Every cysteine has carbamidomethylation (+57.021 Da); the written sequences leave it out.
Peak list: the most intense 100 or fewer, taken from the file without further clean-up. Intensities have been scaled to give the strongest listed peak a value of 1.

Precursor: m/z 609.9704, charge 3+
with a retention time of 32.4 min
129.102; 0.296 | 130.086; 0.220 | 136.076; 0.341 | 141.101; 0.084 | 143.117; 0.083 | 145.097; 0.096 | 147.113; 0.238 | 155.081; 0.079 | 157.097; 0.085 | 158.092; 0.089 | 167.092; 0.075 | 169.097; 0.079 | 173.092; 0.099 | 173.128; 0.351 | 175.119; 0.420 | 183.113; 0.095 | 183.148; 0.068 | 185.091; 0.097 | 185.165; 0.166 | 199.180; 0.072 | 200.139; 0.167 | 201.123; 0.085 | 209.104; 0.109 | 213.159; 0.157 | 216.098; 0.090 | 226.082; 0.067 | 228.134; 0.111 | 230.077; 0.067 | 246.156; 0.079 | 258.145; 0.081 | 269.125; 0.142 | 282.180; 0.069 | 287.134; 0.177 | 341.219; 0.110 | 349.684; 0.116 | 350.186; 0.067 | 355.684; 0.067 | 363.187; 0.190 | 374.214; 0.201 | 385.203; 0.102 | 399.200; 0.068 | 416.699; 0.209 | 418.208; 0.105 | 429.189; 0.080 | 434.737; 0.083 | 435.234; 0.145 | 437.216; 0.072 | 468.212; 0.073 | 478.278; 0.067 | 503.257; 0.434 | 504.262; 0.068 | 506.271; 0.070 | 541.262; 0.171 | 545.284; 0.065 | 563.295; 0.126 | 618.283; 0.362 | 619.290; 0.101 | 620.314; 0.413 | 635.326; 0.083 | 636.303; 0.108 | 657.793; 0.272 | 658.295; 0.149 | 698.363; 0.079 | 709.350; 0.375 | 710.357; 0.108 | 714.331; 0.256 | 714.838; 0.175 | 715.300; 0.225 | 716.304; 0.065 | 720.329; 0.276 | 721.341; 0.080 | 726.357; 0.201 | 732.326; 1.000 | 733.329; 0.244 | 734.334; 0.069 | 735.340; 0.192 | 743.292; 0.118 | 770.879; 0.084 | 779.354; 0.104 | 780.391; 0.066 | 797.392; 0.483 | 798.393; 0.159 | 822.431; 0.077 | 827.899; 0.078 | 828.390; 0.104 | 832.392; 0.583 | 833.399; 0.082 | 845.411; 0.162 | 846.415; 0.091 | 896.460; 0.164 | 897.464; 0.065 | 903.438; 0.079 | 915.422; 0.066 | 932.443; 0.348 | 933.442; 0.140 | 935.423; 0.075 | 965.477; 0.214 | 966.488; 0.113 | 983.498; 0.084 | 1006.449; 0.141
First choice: SPIAHGYAVSINDEQAR [very strong, 98%]
PTMs: none | Calculated monoisotopic mass: 1826.8911 Da | Matched intensity: 44% | Backbone bonds with an ion: 13 of 16 | Taxon: Escherichia coli | Precursor neutral mass: 1826.889 Da | Order taken from the database: S1-P2, I3-H5
Peak identities: y6 (732.326), b8 (797.392), y4 (503.257), y1 (175.119), y5 (618.283), y8 (932.443), immonium Y (136.076), y6+i (733.329), y6-NH3 (715.300), b10-H2O (965.477), y3 (374.214), b7 (726.357), b9 (896.460), y7 (845.411), b8+i (798.393), y8+i (933.442), b6 (563.295), b10-H2O+i (966.488), y7-NH3 (828.390), y5+i (619.290), b2 (185.091), y7+i (846.415), y1-NH3 (158.092), a2 (157.097), b10 (983.498), internal AVS (258.145), internal AHGY (429.189), y2 (246.156), a7 (698.363), b5 (506.271), internal PIA (282.180), y6+2i (734.334), y4+i (504.262), b8^2 (399.200), a5 (478.278), y8-NH3 (915.422), b6-H2O (545.284), y6-NH3+i (716.304), b9+i (897.464)

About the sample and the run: Species of origin: Escherichia coli. Proteolysis was carried out with trypsin. Peptides were fragmented with HCD and the spectra were recorded on Q Exactive.